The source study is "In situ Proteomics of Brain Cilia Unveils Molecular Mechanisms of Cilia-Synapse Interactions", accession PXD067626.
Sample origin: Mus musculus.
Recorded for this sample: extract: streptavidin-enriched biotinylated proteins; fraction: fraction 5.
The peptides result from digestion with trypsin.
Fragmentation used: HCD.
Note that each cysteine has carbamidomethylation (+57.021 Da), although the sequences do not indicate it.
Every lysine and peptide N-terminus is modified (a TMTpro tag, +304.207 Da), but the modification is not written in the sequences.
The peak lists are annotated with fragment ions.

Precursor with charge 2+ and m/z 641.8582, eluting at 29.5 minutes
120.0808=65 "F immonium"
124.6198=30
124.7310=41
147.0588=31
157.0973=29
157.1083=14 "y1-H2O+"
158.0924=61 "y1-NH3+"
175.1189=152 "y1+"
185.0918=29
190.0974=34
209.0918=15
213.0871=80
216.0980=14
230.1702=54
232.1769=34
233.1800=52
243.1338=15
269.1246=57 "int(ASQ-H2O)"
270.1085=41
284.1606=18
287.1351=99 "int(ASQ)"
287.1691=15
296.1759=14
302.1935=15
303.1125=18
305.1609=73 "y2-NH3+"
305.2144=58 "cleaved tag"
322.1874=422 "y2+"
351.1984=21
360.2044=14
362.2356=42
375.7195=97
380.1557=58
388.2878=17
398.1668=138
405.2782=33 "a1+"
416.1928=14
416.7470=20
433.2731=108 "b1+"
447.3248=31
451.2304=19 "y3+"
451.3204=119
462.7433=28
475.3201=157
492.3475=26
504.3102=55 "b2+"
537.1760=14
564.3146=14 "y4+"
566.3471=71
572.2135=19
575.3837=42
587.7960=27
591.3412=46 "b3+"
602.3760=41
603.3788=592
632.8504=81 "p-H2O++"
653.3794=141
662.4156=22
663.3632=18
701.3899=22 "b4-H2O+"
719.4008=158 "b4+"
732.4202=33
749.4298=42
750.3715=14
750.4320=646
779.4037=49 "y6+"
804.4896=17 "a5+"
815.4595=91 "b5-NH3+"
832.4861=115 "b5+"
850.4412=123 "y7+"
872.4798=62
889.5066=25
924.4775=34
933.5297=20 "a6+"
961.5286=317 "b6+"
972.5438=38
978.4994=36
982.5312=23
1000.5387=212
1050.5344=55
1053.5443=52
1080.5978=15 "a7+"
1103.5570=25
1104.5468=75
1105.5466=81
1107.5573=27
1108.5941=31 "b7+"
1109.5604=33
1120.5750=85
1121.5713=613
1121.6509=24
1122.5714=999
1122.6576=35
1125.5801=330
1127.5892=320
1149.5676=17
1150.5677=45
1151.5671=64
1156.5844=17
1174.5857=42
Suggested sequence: QASQLEFR
Est. probability: 99%
Modifications: only the fixed ones
Molecular formula: C50[13C]7H92N14[15N]2O17
Monoisotopic mass: 1281.7002 Da
Error: +1.3 ppm
Species: Mus musculus
Residues the ladder does not order: none